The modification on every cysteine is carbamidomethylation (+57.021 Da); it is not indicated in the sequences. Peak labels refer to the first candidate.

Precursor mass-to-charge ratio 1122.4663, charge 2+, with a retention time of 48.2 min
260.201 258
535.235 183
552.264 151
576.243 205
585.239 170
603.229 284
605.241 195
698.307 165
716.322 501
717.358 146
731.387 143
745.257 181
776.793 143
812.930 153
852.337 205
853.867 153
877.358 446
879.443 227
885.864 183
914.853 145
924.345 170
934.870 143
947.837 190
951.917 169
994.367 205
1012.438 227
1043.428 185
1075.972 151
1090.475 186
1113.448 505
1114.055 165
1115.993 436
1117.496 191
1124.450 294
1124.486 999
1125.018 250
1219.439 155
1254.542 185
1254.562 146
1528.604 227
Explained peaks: 260.201 y(2)+, 585.239 b(5)-H2O+, 698.307 b(6)-H2O+, 716.322 b(6)+, 731.387 y(6)+, 853.867 y(14)-CH4SO++, 877.358 y(14)-NH3++, 885.864 y(14)++, 1043.428 y(16)++, 1113.448 p-H2O++, 1219.439 b(10)-H2O+, 1254.542 y(10)+, 1528.604 y(12)+
Proposed peptide: GTWEELCNSCEM(ox)ENEVLK (confidence 0.90)
PTMs: oxidation on M12; Formula: C91H142N24O36S3; Share of listed intensity explained: 35%; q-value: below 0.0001; Source protein: Fatty acid CoA ligase Acsl3 (ACSL3, O95573); Observed mass: 2242.918 Da; Residues the ladder does not order: G1-T2, W3-E4, E5-L6, C7-N8, S9-M12, E13-V16, L17-K18

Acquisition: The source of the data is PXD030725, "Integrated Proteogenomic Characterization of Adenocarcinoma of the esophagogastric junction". Organism(s): Homo sapiens. Recorded for this sample: material: esophagogastric junction tissue. Proteins were proteolysed with trypsin. Analysis was carried out on autoflex.